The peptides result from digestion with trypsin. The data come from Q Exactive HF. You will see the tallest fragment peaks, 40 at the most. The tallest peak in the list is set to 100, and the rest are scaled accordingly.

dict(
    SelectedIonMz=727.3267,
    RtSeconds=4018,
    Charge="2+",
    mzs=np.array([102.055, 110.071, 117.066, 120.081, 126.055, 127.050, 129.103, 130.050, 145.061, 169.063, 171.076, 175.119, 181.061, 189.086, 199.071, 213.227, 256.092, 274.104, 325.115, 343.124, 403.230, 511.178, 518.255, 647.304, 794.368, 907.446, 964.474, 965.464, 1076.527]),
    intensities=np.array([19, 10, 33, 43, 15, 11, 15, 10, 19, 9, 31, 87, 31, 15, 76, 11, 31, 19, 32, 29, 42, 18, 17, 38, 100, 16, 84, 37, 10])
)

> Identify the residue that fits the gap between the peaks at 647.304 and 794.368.
Delta = 147.064; match: phenylalanine (F) (residue mass 147.068).

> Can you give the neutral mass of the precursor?
That works out to 1452.639 Da: (m/z − 1.00728) × 2.

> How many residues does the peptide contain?
A total of 13 residues.

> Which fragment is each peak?
175.119 is y(1), 403.230 is y(3), 518.255 is y(4), 647.304 is y(5), 794.368 is y(6), 907.446 is y(7), 964.474 is y(8), 274.104 is b(3), 199.071 is b(2)-18, 256.092 is b(3)-18, 343.124 is b(4)-18, 102.055 is a(1), 189.086 is a(2), 117.066 is internal SG-28, 127.050 is internal SG-18, 145.061 is internal SG, 120.081 is F immonium

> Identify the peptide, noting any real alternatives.
ESGSEGLFEDVER - secure

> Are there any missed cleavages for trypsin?
Missed cleavages: none.

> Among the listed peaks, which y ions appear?
y1, y3, y4, y5, y6, y7 and y8.

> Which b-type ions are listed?
b3.